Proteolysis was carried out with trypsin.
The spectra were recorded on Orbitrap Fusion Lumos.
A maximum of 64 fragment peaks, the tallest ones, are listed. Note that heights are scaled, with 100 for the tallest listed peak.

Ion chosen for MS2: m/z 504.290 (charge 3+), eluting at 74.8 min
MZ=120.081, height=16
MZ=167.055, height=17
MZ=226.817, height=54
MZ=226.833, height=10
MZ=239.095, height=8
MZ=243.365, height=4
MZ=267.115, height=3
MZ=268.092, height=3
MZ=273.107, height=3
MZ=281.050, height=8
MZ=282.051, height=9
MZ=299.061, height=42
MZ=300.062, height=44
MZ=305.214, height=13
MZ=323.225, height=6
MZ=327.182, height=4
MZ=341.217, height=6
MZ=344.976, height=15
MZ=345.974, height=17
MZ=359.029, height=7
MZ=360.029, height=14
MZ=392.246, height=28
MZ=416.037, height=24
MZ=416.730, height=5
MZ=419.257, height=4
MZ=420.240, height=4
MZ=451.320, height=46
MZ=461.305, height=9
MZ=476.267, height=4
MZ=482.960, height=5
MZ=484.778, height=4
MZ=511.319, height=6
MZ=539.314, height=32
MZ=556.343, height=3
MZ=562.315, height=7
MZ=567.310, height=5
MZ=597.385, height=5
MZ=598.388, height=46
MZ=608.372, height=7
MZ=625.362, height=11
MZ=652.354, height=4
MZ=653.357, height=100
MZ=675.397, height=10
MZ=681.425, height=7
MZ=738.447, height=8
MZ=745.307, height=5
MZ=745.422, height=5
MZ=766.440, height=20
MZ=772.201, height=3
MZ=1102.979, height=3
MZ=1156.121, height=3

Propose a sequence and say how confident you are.
1) (+304.21)-SFNLM(+15.99)FK(+304.21) [very high]

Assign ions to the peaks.
120.08 immonium F
305.21 intact tag
392.25 b1
451.32 y1
482.96 prec-CH4SO+++
511.32 a2
539.31 b2
598.39 y2
625.36 a3
653.36 b3
681.43 y3-CH4SO
738.45 a4
745.42 y3
766.44 b4

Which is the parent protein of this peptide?
Glycine--tRNA ligase (glyQS, Q6MNT9), residues 127 to 133.

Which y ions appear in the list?
y1, y2 and y3.

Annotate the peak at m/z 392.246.
What appears at m/z 392.246 is b1, namely the first residue (S), charge 1+.

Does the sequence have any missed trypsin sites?
None present.